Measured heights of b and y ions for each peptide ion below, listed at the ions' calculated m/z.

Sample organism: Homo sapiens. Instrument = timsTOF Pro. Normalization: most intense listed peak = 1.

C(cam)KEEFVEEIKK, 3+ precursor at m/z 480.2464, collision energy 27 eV
<mz>275.2078</mz><i>0.72</i> y2, <mz>347.6469</mz><i>0.38</i> b5^2, <mz>388.2918</mz><i>0.31</i> y3, <mz>397.1811</mz><i>0.31</i> b6^2, <mz>418.1755</mz><i>0.51</i> b3
<mz>517.3344</mz><i>0.42</i> y4, <mz>547.2181</mz><i>0.51</i> b4, <mz>639.8506</mz><i>0.42</i> y10^2, <mz>646.3770</mz><i>0.82</i> y5, <mz>694.2865</mz><i>1.00</i> b5
<mz>745.4454</mz><i>0.74</i> y6, <mz>793.3549</mz><i>0.06</i> b6, <mz>922.3975</mz><i>0.11</i> b7, <mz>1051.4401</mz><i>0.20</i> b8

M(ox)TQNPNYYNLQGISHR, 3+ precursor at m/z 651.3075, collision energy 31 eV
<mz>249.0904</mz><i>0.22</i> b2, <mz>285.1613</mz><i>0.34</i> y5^2, <mz>312.1779</mz><i>0.26</i> y2, <mz>377.1489</mz><i>0.21</i> b3, <mz>399.2099</mz><i>0.30</i> y3
<mz>405.7327</mz><i>0.17</i> y7^2, <mz>462.7541</mz><i>0.11</i> y8^2, <mz>491.1919</mz><i>0.35</i> b4, <mz>512.2939</mz><i>0.16</i> y4, <mz>544.2858</mz><i>0.18</i> y9^2
<mz>569.3154</mz><i>1.00</i> y5, <mz>588.2446</mz><i>0.06</i> b5, <mz>625.8174</mz><i>0.15</i> y10^2, <mz>682.8389</mz><i>0.17</i> y11^2, <mz>697.3740</mz><i>0.69</i> y6
<mz>702.2875</mz><i>0.57</i> b6, <mz>731.3653</mz><i>0.62</i> y12^2, <mz>788.3868</mz><i>0.14</i> y13^2, <mz>810.4581</mz><i>0.10</i> y7, <mz>852.4161</mz><i>0.19</i> y14^2
<mz>865.3509</mz><i>0.17</i> b7, <mz>902.9399</mz><i>0.08</i> y15^2, <mz>924.5010</mz><i>0.23</i> y8, <mz>1028.4142</mz><i>0.11</i> b8, <mz>1087.5643</mz><i>0.18</i> y9
<mz>1142.4572</mz><i>0.05</i> b9, <mz>1250.6277</mz><i>0.12</i> y10, <mz>1255.5413</mz><i>0.03</i> b10, <mz>1364.6705</mz><i>0.10</i> y11

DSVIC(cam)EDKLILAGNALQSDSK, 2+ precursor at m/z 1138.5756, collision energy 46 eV
<mz>234.1448</mz><i>0.77</i> y2, <mz>415.2187</mz><i>0.45</i> b4, <mz>436.2038</mz><i>0.72</i> y4, <mz>564.2624</mz><i>0.90</i> y5, <mz>819.3189</mz><i>0.71</i> b7
<mz>862.4265</mz><i>0.59</i> y8, <mz>919.4479</mz><i>1.00</i> y9, <mz>947.4139</mz><i>0.62</i> b8, <mz>990.4850</mz><i>0.77</i> y10, <mz>1103.5691</mz><i>0.72</i> y11
<mz>1216.6532</mz><i>0.59</i> y12, <mz>1286.6660</mz><i>0.17</i> b11, <mz>1357.7031</mz><i>0.36</i> b12

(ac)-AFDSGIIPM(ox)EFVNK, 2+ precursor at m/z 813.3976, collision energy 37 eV
<mz>261.1234</mz><i>0.29</i> b2, <mz>360.2242</mz><i>0.20</i> y3, <mz>376.1503</mz><i>0.25</i> b3, <mz>463.1823</mz><i>0.24</i> b4, <mz>507.2926</mz><i>0.15</i> y4
<mz>520.2038</mz><i>0.33</i> b5, <mz>633.2878</mz><i>1.00</i> b6, <mz>636.3351</mz><i>0.09</i> y5, <mz>746.3719</mz><i>0.13</i> b7, <mz>783.3705</mz><i>0.36</i> y6
<mz>880.4233</mz><i>0.52</i> y7, <mz>993.5074</mz><i>0.22</i> y8, <mz>1106.5914</mz><i>0.04</i> y9, <mz>1163.6129</mz><i>0.18</i> y10, <mz>1250.6449</mz><i>0.16</i> y11

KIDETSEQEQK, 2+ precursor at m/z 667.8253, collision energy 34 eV
<mz>275.1714</mz><i>0.62</i> y2, <mz>357.2133</mz><i>0.38</i> b3, <mz>404.2140</mz><i>0.32</i> y3, <mz>486.2558</mz><i>0.63</i> b4, <mz>532.2726</mz><i>0.40</i> y4
<mz>587.3035</mz><i>0.40</i> b5, <mz>661.3151</mz><i>0.45</i> y5, <mz>674.3356</mz><i>0.57</i> b6, <mz>748.3472</mz><i>1.00</i> y6, <mz>803.3781</mz><i>0.36</i> b7
<mz>849.3948</mz><i>0.63</i> y7, <mz>931.4367</mz><i>0.52</i> b8, <mz>978.4374</mz><i>0.45</i> y8, <mz>1060.4794</mz><i>0.20</i> b9, <mz>1093.4644</mz><i>0.10</i> y9
<mz>1206.5485</mz><i>0.23</i> y10

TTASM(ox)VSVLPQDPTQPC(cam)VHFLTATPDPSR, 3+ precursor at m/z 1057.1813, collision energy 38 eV
<mz>359.2037</mz><i>0.55</i> y3, <mz>508.2072</mz><i>0.33</i> b5, <mz>607.2756</mz><i>1.00</i> b6, <mz>793.3760</mz><i>1.00</i> b8, <mz>799.3932</mz><i>0.72</i> y14^2
<mz>906.4601</mz><i>0.63</i> b9, <mz>957.5000</mz><i>0.36</i> y9, <mz>962.4727</mz><i>0.17</i> y17^2, <mz>1132.5419</mz><i>0.72</i> y20^2, <mz>1241.6273</mz><i>0.32</i> y11

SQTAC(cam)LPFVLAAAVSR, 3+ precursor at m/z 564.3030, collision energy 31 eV
<mz>262.1510</mz><i>0.89</i> y2, <mz>432.2565</mz><i>0.86</i> y4, <mz>503.2936</mz><i>1.00</i> y5, <mz>548.2133</mz><i>0.58</i> b5, <mz>574.3307</mz><i>0.83</i> y6
<mz>661.2974</mz><i>0.44</i> b6, <mz>687.4148</mz><i>0.62</i> y7, <mz>802.4349</mz><i>0.56</i> y15^2, <mz>905.4186</mz><i>0.40</i> b8

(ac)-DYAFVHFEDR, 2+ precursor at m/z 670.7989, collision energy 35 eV
<mz>290.1459</mz><i>0.26</i> y2, <mz>321.1081</mz><i>0.33</i> b2, <mz>392.1452</mz><i>1.00</i> b3, <mz>419.1885</mz><i>0.22</i> y3, <mz>539.2136</mz><i>0.13</i> b4
<mz>566.2569</mz><i>0.41</i> y4, <mz>638.2820</mz><i>0.11</i> b5, <mz>703.3158</mz><i>0.66</i> y5, <mz>775.3409</mz><i>0.14</i> b6, <mz>802.3842</mz><i>0.19</i> y6
<mz>922.4094</mz><i>0.10</i> b7, <mz>949.4526</mz><i>0.30</i> y7, <mz>1020.4897</mz><i>0.28</i> y8

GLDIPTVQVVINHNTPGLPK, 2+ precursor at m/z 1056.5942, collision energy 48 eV
<mz>244.1656</mz><i>0.83</i> y2, <mz>286.1397</mz><i>1.00</i> b3, <mz>357.2496</mz><i>0.26</i> y3, <mz>399.2238</mz><i>0.37</i> b4, <mz>496.2766</mz><i>0.38</i> b5
<mz>511.3239</mz><i>0.48</i> y5, <mz>597.3243</mz><i>0.10</i> b6, <mz>612.3715</mz><i>0.42</i> y6, <mz>696.3926</mz><i>0.36</i> b7, <mz>726.4145</mz><i>0.34</i> y7
<mz>824.4512</mz><i>0.08</i> b8, <mz>863.4734</mz><i>0.74</i> y8, <mz>923.5197</mz><i>0.38</i> b9, <mz>977.5163</mz><i>0.62</i> y9, <mz>1022.5881</mz><i>0.32</i> b10
<mz>1090.6003</mz><i>0.47</i> y10, <mz>1135.6721</mz><i>0.50</i> b11, <mz>1189.6688</mz><i>0.24</i> y11, <mz>1288.7372</mz><i>0.35</i> y12, <mz>1386.7739</mz><i>0.18</i> b13
<mz>1416.7958</mz><i>0.11</i> y13, <mz>1601.8646</mz><i>0.38</i> b15, <mz>1616.9119</mz><i>0.47</i> y15

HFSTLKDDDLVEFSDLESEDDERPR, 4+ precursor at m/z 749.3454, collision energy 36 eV
<mz>272.1717</mz><i>0.41</i> y2, <mz>285.1346</mz><i>0.37</i> b2, <mz>336.6748</mz><i>0.78</i> y5^2, <mz>372.1666</mz><i>0.23</i> b3, <mz>415.2138</mz><i>0.34</i> b7^2
<mz>428.2728</mz><i>0.12</i> y3, <mz>472.7273</mz><i>0.38</i> b8^2, <mz>473.2143</mz><i>0.43</i> b4, <mz>502.2256</mz><i>0.53</i> y8^2, <mz>530.2407</mz><i>0.71</i> b9^2
<mz>557.3154</mz><i>0.35</i> y4, <mz>566.7469</mz><i>0.39</i> y9^2, <mz>586.2984</mz><i>0.61</i> b5, <mz>586.7828</mz><i>0.61</i> b10^2, <mz>623.2889</mz><i>1.00</i> y10^2
<mz>636.3170</mz><i>0.16</i> b11^2, <mz>672.3423</mz><i>0.31</i> y5, <mz>680.8024</mz><i>0.50</i> y11^2, <mz>700.8383</mz><i>0.24</i> b12^2, <mz>714.3933</mz><i>0.43</i> b6
<mz>724.3184</mz><i>0.71</i> y12^2, <mz>787.3693</mz><i>0.37</i> y6, <mz>797.8526</mz><i>0.59</i> y13^2, <mz>829.4203</mz><i>0.28</i> b7, <mz>862.3739</mz><i>0.45</i> y14^2
<mz>911.9081</mz><i>0.47</i> y15^2, <mz>916.4119</mz><i>0.20</i> y7, <mz>944.4472</mz><i>0.31</i> b8, <mz>968.4501</mz><i>0.29</i> y16^2, <mz>996.4653</mz><i>0.06</i> b17^2
<mz>1025.9636</mz><i>0.34</i> y17^2, <mz>1059.4741</mz><i>0.21</i> b9, <mz>1083.4771</mz><i>0.27</i> y18^2, <mz>1132.4866</mz><i>0.25</i> y9, <mz>1140.9906</mz><i>0.62</i> y19^2
<mz>1172.5582</mz><i>0.06</i> b10, <mz>1205.0381</mz><i>0.26</i> y20^2, <mz>1245.5706</mz><i>0.21</i> y10, <mz>1261.5801</mz><i>0.26</i> y21^2, <mz>1271.6266</mz><i>0.25</i> b11
<mz>1312.1039</mz><i>0.35</i> y22^2, <mz>1400.6692</mz><i>0.49</i> b12, <mz>1447.6295</mz><i>0.19</i> y12

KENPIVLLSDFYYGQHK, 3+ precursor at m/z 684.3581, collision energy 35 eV
<mz>284.1717</mz><i>0.75</i> y2, <mz>397.7422</mz><i>0.68</i> b7^2, <mz>469.2405</mz><i>0.57</i> b4, <mz>469.2518</mz><i>0.67</i> y4, <mz>497.8002</mz><i>0.70</i> b9^2
<mz>555.3137</mz><i>0.97</i> b10^2, <mz>572.7565</mz><i>0.42</i> y9^2, <mz>582.3246</mz><i>0.37</i> b5, <mz>629.2986</mz><i>1.00</i> y10^2, <mz>632.3151</mz><i>0.58</i> y5
<mz>681.3930</mz><i>0.58</i> b6, <mz>685.8406</mz><i>0.54</i> y11^2, <mz>794.4771</mz><i>0.44</i> b7, <mz>795.3784</mz><i>0.68</i> y6, <mz>840.4432</mz><i>0.48</i> y14^2
<mz>884.4512</mz><i>0.18</i> b15^2, <mz>897.4647</mz><i>0.08</i> y15^2, <mz>907.5612</mz><i>0.21</i> b8, <mz>942.4468</mz><i>0.17</i> y7, <mz>1057.4738</mz><i>0.34</i> y8
<mz>1109.6201</mz><i>0.51</i> b10, <mz>1144.5059</mz><i>0.36</i> y9, <mz>1257.5898</mz><i>0.43</i> y10, <mz>1370.6740</mz><i>0.08</i> y11

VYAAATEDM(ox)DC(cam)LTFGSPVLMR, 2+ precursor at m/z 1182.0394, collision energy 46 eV
<mz>263.1390</mz><i>0.58</i> b2, <mz>306.1594</mz><i>0.52</i> y2, <mz>334.1761</mz><i>0.56</i> b3, <mz>405.2133</mz><i>0.50</i> b4, <mz>419.2435</mz><i>0.73</i> y3
<mz>476.2504</mz><i>0.63</i> b5, <mz>518.3119</mz><i>0.36</i> y4, <mz>577.2980</mz><i>0.68</i> b6, <mz>615.3647</mz><i>1.00</i> y5, <mz>702.3967</mz><i>0.48</i> y6
<mz>706.3406</mz><i>0.23</i> b7, <mz>759.4182</mz><i>0.57</i> y7, <mz>821.3676</mz><i>0.35</i> b8, <mz>906.4866</mz><i>0.55</i> y8, <mz>968.4030</mz><i>0.11</i> b9
<mz>1007.5342</mz><i>0.65</i> y9, <mz>1083.4299</mz><i>0.69</i> b10, <mz>1120.6183</mz><i>0.31</i> y10, <mz>1243.4606</mz><i>0.12</i> b11, <mz>1280.6489</mz><i>0.09</i> y11
<mz>1356.5447</mz><i>0.24</i> b12, <mz>1395.6759</mz><i>0.70</i> y12, <mz>1457.5923</mz><i>0.40</i> b13, <mz>1604.6608</mz><i>0.42</i> b14, <mz>1661.6821</mz><i>0.30</i> b15